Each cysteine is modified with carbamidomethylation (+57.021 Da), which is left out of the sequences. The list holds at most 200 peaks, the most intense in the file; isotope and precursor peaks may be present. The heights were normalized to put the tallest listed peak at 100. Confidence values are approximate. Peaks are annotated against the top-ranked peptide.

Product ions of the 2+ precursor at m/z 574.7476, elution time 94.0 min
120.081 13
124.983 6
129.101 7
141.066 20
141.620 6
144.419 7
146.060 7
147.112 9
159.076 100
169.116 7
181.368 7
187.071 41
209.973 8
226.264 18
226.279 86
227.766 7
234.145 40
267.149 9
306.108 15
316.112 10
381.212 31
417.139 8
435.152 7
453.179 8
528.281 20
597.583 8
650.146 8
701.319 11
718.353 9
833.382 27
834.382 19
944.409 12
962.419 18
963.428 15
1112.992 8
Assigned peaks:
y1 147.112
y2 234.145
y3 381.212
y4 528.281
y5 718.353
y6 833.382
y7 962.419
b2 187.071
b3 316.112
y1-H2O 129.101
y5-NH3 701.319
y7-H2O 944.409
a2 159.076
int. DW[+3.9949] 306.108
int. EDW[+3.9949]-H2O 417.139
int. EDW[+3.9949] 435.152
int. DW[+3.9949]F 453.179
imm. F 120.081
y6 M+1 834.382
y7 M+1 963.428
Sequence: DAEDW[+3.9949]FFSK, 0.90
Mods: oxidation to kynurenine on W5 | Chemical formula: C53H69N11O18 | Calculated mass: 1147.4822 Da | Precursor error: -1.4 ppm | Cleavages seen: 7 of 8 | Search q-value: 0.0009 | Order not shown by the fragments: D1-A2

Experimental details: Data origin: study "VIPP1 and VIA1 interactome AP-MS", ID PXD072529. The study's record names Synechocystis sp. PCC 6803 and Chlamydomonas reinhardtii. Enzyme used for proteolysis: trypsin. Which fragmentation method? HCD.